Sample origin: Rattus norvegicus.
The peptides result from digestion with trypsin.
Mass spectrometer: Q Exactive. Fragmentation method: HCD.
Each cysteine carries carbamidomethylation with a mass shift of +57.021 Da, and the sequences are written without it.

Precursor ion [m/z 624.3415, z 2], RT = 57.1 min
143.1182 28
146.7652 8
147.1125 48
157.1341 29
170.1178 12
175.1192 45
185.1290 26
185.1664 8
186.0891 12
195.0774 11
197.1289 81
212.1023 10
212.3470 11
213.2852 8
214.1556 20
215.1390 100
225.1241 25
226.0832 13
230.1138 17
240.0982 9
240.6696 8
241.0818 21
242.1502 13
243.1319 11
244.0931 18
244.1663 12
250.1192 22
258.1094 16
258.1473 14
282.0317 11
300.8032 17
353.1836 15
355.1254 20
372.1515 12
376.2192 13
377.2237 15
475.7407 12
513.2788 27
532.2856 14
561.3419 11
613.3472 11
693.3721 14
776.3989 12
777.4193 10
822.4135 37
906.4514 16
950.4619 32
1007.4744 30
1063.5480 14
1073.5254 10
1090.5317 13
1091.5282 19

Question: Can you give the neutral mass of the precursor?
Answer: In daltons, 1246.668, from (m/z − 1.00728) × 2.

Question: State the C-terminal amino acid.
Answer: Arginine (R).

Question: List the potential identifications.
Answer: LALQENKFER
Confidence in the match: 99%

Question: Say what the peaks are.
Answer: 175.1192 is y1 +R; 693.3721 is y5; 822.4135 is y6 +E; 950.4619 is y7 +Q; 475.7407 is y7 2+; 1063.5480 is y8 +L; 532.2856 is y8 2+; 185.1290 is b2 +LA; 157.1341 is a2; 372.1515 is internal QEN

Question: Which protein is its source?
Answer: Myb-binding protein 1A (Mybbp1a, O35821), residues 272 to 281.